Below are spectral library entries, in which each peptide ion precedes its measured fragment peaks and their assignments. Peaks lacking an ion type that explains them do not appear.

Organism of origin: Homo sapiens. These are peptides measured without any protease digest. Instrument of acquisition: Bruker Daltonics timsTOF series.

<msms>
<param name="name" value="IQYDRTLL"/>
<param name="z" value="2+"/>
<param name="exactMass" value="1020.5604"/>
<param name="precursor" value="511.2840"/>
<mz>242.148 445.736 454.732 502.327 520.232 536.241 617.353 749.388 759.365 762.414 777.383 780.419 862.480 890.462 891.455 908.477</mz>
<intensity>1.8 13.8 2.4 11.4 1.6 2.2 13.1 1.5 2.7 4.4 11.6 100.0 3.3 4.9 30.9 41.1</intensity>
<ann>"b2" "b7++" "y7++" "y4" "b4" "internal YDRT" "y5" "a6" "b6-H2O" "y6-H2O" "b6" "y6" "a7" "b7" "y7-NH3" "y7"</ann>
</msms>
Confidence: 99%

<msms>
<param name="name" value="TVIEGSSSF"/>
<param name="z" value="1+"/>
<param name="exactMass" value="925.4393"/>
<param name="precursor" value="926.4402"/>
<mz>314.198 387.185 415.251 443.245 466.182 484.205 500.257 587.295 613.244 614.237 656.309 708.346 726.332 743.361 807.411 908.435</mz>
<intensity>22.8 20.5 18.9 36.9 21.4 21.0 50.1 61.7 82.2 18.8 55.0 41.7 100.0 23.3 19.4 37.7</intensity>
<ann>"b3" "internal IEGS" "a4" "b4" "y5-H2O" "y5" "b5" "b6" "y6" "y6 13C" "b7-H2O" "y7-H2O" "y7" "b8-H2O" "y8-H2O" "precursor-H2O"</ann>
</msms>
Confidence: 99%

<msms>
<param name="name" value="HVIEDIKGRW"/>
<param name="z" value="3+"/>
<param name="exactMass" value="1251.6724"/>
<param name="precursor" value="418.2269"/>
<mz>209.134 237.128 265.139 332.202 344.166 350.212 358.155 457.224 479.257 529.283 546.308 576.265 594.282 642.352 659.390 774.419 885.445 903.463 1016.552 1115.592</mz>
<intensity>2.4 7.6 1.6 15.1 2.1 15.1 4.5 4.3 15.2 13.3 100.0 1.1 35.5 2.3 20.5 19.7 6.4 31.7 4.2 2.3</intensity>
<ann>"a2" "b2" "y4-NH3++" "b3-H2O" "y2-NH3" "b3" "internal IED" "internal VIED" "b4" "y4-NH3" "y4" "b5-H2O" "b5" "y5-NH3" "y5" "y6" "y7-H2O" "y7" "y8" "y9"</ann>
</msms>
Confidence: 99%

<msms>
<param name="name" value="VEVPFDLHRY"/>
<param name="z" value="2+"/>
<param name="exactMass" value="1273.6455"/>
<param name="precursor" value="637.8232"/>
<mz>328.183 338.177 360.152 571.292 588.321 703.344 766.402 850.415 930.442 947.468 1046.539 1175.576</mz>
<intensity>1.3 1.1 2.2 1.2 9.3 11.2 2.6 13.5 1.8 100.0 13.3 1.4</intensity>
<ann>"b3" "y2" "internal PFD" "y4-NH3" "y4" "y5" "internal PFDLHR" "y6" "y7-NH3" "y7" "y8" "y9"</ann>
</msms>
Confidence: 99%